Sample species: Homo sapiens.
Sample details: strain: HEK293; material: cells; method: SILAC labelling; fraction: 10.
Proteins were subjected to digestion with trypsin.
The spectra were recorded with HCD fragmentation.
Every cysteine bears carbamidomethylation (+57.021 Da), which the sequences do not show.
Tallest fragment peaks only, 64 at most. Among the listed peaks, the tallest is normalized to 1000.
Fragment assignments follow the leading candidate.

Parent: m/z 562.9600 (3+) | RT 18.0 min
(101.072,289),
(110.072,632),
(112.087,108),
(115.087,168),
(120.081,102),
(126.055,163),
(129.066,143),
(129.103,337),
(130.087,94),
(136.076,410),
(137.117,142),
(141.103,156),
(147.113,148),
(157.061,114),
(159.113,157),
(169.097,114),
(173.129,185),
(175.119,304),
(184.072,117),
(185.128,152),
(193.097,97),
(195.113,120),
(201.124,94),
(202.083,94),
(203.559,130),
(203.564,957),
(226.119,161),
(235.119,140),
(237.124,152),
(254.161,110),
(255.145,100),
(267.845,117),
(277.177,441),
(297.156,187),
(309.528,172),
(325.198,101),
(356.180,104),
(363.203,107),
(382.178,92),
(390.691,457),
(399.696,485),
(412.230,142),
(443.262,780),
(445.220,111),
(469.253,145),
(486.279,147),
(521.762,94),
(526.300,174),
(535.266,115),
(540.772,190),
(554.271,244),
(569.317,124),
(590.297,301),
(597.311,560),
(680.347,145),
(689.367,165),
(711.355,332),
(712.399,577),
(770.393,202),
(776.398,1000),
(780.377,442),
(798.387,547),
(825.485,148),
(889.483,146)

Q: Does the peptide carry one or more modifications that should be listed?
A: Yes, specifically oxidation on M12.

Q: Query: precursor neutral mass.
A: 1685.858 Da [(m/z − 1.00728) × 3].

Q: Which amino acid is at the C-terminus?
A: That is lysine (K).

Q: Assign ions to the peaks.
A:
- 147.113: y(1)+ +K
- 443.262: y(4)+ +PAQ
- 590.297: y(5)+ +M(+15.99)
- 689.367: y(6)+ +V
- 776.398: y(7)+ +S
- 889.483: y(8)+ +I
- 254.161: b(2)+ +RP
- 325.198: b(3)+ +A
- 412.230: b(4)+ +S
- 469.253: b(5)+ +G
- 597.311: b(6)+ +Q
- 711.355: b(7)+ +N
- 356.180: b(7)++
- 798.387: b(8)+ +S
- 399.696: b(8)++
- 129.103: y(1)-H2O+
- 130.087: y(1)-NH3+
- 526.300: y(5)-CH4SO+
- 712.399: y(7)-CH4SO+
- 825.485: y(8)-CH4SO+
- 780.377: b(8)-H2O+
- 390.691: b(8)-H2O++
- 540.772: b(11)-NH3++
- 569.317: a(6)+
- 770.393: a(8)+
- 141.103: int PA-CO
- 169.097: int PA
- 173.129: int SI-CO
- 184.072: int NS-H2O
- 201.124: int SI
- 202.083: int NS
- 297.156: int PAQ
- 101.072: imm. Q
- 112.087: imm. R-NH3

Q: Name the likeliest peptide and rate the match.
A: RPASGQNSISVM(+15.99)PAQK
Est. probability: 99%
Not ruled out: -